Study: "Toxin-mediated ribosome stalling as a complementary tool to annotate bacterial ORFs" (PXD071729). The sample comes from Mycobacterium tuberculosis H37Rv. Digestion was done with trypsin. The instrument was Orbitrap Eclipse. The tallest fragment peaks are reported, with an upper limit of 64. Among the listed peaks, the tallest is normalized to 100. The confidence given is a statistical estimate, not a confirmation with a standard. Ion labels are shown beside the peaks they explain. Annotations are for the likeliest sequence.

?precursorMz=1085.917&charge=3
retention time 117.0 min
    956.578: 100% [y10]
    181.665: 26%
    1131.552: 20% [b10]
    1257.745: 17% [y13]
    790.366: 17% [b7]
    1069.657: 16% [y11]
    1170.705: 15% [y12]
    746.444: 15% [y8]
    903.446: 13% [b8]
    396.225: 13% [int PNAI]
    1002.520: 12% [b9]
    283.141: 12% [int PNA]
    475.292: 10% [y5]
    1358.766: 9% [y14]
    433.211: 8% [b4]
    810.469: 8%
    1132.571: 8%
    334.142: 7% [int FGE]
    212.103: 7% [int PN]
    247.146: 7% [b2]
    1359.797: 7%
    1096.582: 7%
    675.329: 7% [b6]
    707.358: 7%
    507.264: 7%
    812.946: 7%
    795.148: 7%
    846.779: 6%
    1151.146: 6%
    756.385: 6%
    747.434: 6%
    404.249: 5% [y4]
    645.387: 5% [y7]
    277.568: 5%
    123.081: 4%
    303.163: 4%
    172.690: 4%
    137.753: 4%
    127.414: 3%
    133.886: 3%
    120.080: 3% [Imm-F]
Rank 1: VFGEIEDIVEPNAILGSNTSTLPITGLATGVK
Estimated confidence: 99%
Molecular formula: C145H239N35O49
Theoretical neutral mass: 3254.7286 Da
Cleavages seen: 16 of 31
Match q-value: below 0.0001
From protein: Probable fatty oxidation protein FadB (fadB, O53872)
Location: 422-453
Taxon: Mycobacterium tuberculosis
Order not shown by the fragments: V1-F2, G3-E4, I5-E6, P11-N18, P23-I24, G26-L27, T29-K32